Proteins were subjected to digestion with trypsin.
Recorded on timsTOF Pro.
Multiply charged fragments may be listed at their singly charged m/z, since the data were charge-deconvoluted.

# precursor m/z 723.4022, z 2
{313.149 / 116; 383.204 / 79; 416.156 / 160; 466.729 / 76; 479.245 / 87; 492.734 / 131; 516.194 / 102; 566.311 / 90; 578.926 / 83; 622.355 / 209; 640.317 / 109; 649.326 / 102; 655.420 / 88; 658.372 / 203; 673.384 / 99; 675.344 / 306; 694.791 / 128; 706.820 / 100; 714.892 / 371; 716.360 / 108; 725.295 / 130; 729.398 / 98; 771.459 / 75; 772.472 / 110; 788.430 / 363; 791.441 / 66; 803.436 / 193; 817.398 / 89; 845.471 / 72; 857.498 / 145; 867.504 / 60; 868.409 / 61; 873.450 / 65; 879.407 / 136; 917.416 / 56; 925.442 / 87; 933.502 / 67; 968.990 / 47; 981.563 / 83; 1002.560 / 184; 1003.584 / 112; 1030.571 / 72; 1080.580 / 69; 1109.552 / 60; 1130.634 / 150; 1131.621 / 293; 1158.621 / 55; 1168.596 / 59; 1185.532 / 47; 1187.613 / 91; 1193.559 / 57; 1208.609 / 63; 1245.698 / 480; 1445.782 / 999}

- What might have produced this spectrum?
  TTLQK[hydroxyisobutyryl]INDWIK
Match confidence: probable

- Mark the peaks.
  416.156 internal NDW; 622.355 y9++; 658.372 b5; 675.344 y5; 714.892 prec-NH3++; 771.459 b6; 788.430 y6; 1002.560 y7; 1168.596 b9-H2O

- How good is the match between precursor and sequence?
  With a calculated m/z of 723.4036, the error comes to -1.9 ppm.

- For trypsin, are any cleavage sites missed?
  Missed cleavages: none.

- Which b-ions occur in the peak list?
  b5 and b6.

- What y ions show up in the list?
  y5, y6, y7 and y9.